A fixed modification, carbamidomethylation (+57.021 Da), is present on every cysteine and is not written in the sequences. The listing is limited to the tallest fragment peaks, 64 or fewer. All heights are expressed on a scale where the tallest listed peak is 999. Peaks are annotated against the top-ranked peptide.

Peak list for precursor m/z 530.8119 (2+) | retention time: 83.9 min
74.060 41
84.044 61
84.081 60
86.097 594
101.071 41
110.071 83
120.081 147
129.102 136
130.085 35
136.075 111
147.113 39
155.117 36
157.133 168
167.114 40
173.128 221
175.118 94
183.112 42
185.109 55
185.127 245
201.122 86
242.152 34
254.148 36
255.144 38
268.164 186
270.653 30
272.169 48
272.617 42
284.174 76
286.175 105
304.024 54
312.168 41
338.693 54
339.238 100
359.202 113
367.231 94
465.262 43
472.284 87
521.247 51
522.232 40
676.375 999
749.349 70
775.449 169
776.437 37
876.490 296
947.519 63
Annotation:
y6: 676.375
Imm-L/I: 86.097
y8: 876.490
b2: 185.127
TV-CO internal: 173.128
b3-H2O: 268.164
y7: 775.449
a2: 157.133
Imm-F: 120.081
y3: 359.202
b3: 286.175
b4-H2O: 367.231
y1: 175.118
y4: 472.284
TV internal: 201.122
y9: 947.519
y6²⁺: 338.693
y2: 272.169
y9-H2O²⁺: 465.262
TV-H2O internal: 183.112
Imm-T: 74.060
y2-NH3: 255.144
Ranked matches:
1. LATVFGLSPR, toss-up
2. LATVFGISPR, toss-up
These differ only by I and L, which have the same mass.
Neutral mass: 1059.609 Da

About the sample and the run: Cleavage enzyme: trypsin. Fragmentation was carried out by HCD, with Q Exactive HF as the instrument.